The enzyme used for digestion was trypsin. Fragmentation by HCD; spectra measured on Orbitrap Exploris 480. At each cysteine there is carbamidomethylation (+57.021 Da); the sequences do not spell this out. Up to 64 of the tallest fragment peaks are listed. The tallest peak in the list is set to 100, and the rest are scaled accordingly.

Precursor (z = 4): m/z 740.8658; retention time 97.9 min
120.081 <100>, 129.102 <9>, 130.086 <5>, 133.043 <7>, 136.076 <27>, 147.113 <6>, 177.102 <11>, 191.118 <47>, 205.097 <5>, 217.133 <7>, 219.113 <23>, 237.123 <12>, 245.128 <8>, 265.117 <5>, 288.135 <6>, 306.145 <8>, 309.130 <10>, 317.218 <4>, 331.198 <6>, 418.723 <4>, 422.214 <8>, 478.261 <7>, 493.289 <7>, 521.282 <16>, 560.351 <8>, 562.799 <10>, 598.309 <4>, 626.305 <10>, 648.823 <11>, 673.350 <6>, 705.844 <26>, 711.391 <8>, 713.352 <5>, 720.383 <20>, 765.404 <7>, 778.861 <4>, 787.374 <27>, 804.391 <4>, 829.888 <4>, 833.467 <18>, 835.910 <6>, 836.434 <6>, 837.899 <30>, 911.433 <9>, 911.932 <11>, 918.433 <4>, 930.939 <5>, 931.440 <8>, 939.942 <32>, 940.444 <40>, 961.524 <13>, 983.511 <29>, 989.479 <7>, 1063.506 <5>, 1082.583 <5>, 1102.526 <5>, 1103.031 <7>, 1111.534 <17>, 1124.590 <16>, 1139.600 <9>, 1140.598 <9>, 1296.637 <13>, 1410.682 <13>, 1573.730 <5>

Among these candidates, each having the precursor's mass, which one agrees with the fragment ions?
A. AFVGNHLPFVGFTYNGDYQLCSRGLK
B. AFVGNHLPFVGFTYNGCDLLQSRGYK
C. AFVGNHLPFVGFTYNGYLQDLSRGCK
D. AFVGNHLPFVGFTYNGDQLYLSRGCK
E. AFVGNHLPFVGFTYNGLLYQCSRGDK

A fits best.

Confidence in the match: 0.99
Fragment annotation:
* 120.081 = imm(F)
* 129.102 = y1-18
* 130.086 = y1-17
* 133.043 = imm(C(cam))
* 136.076 = imm(Y)
* 147.113 = y1
* 177.102 = int. GF-28
* 191.118 = a2
* 205.097 = int. GF
* 217.133 = int. PF-28
* 219.113 = b2
* 237.123 = int. TY-28
* 245.128 = int. PF
* 265.117 = int. TY
* 288.135 = int. GFT-18
* 306.145 = int. GFT
* 309.130 = int. GNH
* 317.218 = y3
* 418.723 = b8^2+
* 422.214 = int. GNHL
* 560.351 = y5
* 562.799 = y9^2+
* 598.309 = a6
* 626.305 = b6
* 648.823 = y11^2+
* 705.844 = y12^2+
* 720.383 = y6
* 778.861 = y13-17^2+
* 787.374 = y13^2+
* 833.467 = y7
* 836.434 = b8
* 837.899 = y14^2+
* 911.433 = y15^2+
* 911.932 = y15^2+ 13C
* 930.939 = y16-18^2+
* 931.440 = y16-18^2+ 13C
* 939.942 = y16^2+
* 940.444 = y16^2+ 13C
* 961.524 = y8
* 983.511 = b9
* 989.479 = y17^2+
* 1082.583 = b10
* 1102.526 = y19-18^2+
* 1103.031 = y19-17^2+
* 1111.534 = y19^2+
* 1124.590 = y9
* 1139.600 = b11
* 1140.598 = b11 13C
* 1296.637 = y11
* 1410.682 = y12
* 1573.730 = y13